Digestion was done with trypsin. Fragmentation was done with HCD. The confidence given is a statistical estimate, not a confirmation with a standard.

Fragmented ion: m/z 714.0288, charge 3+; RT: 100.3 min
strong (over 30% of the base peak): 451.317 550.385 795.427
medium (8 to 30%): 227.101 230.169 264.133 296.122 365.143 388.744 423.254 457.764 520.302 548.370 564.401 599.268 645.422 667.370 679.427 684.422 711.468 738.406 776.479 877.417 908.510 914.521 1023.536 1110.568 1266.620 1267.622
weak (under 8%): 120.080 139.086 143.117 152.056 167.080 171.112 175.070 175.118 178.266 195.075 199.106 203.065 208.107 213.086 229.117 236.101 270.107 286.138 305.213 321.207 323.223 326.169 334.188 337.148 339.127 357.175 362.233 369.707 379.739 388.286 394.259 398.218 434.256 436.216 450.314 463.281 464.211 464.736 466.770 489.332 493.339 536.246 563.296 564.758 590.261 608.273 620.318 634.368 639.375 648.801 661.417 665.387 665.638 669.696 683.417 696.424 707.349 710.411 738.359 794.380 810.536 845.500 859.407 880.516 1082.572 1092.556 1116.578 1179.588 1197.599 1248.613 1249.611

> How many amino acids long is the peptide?
Residue count: 15.

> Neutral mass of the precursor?
2139.065 Da, the result of (m/z minus 1.00728) times 3.

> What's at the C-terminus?
The residue is lysine (K).

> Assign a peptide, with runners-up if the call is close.
(tmtpro)-GTGFAGIDSSS(ph)PEVK(tmtpro) - near certain, 99%

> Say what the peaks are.
F immonium: 120.08
GI-CO internal: 143.12
GI internal: 171.11
SS internal: 175.07
PE-CO internal: 199.11
DS internal: 203.07
PE internal: 227.10
ID internal: 229.12
GID internal: 286.14
intact tag: 305.21
PEV internal: 326.17
AGID internal: 357.18
b1: 362.23
y4-H2O++: 379.74
y4++: 388.74
y5-H3PO4++: 423.25
y1: 451.32
b2: 463.28
y6-H3PO4++: 466.77
b3: 520.30
y2: 550.39
y8-NH3++: 608.27
a4: 639.38
y3-H2O: 661.42
b4: 667.37
y3: 679.43
a5: 710.41
b5: 738.41
y4: 776.48
b6: 795.43
y5-H3PO4: 845.50
a7: 880.52
b7: 908.51
b8: 1023.54
a9: 1082.57
b9-H2O: 1092.56
b9: 1110.57
b10-H2O: 1179.59
b10: 1197.60
b11-H3PO4: 1266.62
b11-H3PO4 isotope: 1267.62

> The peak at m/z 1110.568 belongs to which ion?
m/z 1110.568 is b9: the first 9 residues (GTGFAGIDS), charge 1+.

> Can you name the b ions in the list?
b1, b2, b3, b4, b5, b6, b7, b8, b9 and b10.

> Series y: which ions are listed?
y1, y2, y3 and y4.

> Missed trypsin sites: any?
No missed sites.